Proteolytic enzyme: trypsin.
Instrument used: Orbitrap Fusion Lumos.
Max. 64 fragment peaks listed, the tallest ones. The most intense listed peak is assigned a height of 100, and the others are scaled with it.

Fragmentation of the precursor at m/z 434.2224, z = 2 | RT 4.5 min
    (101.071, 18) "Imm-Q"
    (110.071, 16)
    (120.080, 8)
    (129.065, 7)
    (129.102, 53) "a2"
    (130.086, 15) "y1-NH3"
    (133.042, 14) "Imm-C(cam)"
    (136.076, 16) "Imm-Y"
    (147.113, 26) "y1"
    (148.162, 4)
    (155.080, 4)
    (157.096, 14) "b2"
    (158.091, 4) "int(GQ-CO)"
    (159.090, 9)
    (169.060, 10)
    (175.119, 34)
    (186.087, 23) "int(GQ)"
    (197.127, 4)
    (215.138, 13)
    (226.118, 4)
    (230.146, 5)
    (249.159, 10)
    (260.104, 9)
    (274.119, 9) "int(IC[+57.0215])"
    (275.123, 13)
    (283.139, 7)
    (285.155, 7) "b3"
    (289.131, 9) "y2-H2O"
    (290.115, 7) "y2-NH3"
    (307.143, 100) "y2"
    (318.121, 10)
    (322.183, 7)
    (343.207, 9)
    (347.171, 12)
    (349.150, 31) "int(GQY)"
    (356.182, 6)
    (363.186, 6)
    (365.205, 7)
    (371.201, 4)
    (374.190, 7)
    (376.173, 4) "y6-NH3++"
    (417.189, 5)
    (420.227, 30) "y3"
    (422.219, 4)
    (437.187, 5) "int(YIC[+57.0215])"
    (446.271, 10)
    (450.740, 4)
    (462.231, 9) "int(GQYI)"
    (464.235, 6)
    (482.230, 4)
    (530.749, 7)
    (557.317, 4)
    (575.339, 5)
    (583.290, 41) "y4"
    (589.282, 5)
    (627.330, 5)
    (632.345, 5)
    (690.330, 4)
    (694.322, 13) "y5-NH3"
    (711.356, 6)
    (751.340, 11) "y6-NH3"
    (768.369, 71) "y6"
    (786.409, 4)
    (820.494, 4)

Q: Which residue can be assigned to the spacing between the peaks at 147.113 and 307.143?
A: The interval measures 160.030 and matches cysteine (C) with carbamidomethylation, residue mass 160.031.

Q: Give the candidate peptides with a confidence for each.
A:
1. VGQYIC[+57.0215]K [99%]